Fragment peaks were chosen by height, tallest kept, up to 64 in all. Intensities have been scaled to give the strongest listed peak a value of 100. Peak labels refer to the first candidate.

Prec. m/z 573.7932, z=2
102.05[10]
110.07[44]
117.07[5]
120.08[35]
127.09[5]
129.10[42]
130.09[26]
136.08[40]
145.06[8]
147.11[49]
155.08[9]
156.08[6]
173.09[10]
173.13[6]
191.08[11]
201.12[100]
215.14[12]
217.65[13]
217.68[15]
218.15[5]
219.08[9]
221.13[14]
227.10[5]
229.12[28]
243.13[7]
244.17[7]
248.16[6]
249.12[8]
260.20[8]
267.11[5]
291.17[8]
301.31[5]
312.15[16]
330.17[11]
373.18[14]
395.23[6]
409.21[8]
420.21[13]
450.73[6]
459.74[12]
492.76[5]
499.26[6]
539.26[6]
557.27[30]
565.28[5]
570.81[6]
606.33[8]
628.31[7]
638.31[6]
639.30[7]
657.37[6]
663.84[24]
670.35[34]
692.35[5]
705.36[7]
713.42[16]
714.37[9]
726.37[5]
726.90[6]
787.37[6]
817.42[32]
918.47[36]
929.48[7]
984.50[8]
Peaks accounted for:
147.11 → y1+
291.17 → y3+
420.21 → y4+
557.27 → y5+
670.35 → y6+
817.42 → y7+
409.21 → y7++
918.47 → y8+
459.74 → y8++
229.12 → b2+
330.17 → b3+
129.10 → y1-H2O+
130.09 → y1-NH3+
539.26 → y5-H2O+
450.73 → y8-H2O++
312.15 → b3-H2O+
201.12 → a2+
565.28 → precursor-NH3++
117.07 → GS-CO internal
145.06 → GS internal
215.14 → LT internal
221.13 → TF-CO internal
249.12 → TF internal
267.11 → HE internal
499.26 → TFLH internal
102.05 → Imm-E
110.07 → Imm-H
120.08 → Imm-F
Sequence: DLTFLHEGSK
Reliability: 0.99
Molecular formula: C51H79N13O17 | Mass error: +0.1 ppm | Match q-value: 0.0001 | Protein: Rap guanine nucleotide exchange factor-like 1 (Rapgefl1, Q68EF8) | Location: 582-591 | Taxon: Mus musculus | Neutral mass: 1145.572 Da

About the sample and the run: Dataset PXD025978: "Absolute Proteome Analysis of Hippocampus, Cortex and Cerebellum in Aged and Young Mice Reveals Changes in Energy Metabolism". The sample was prepared from Mus musculus. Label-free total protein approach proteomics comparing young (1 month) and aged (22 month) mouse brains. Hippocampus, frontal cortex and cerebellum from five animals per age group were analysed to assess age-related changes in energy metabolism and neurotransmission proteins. Conditions of this sample: strain: C57BL/10J; extract: SDS lysate, MED FASP LysC and trypsin digest. Proteolytic enzyme: trypsin. Setup: Q Exactive HF, HCD.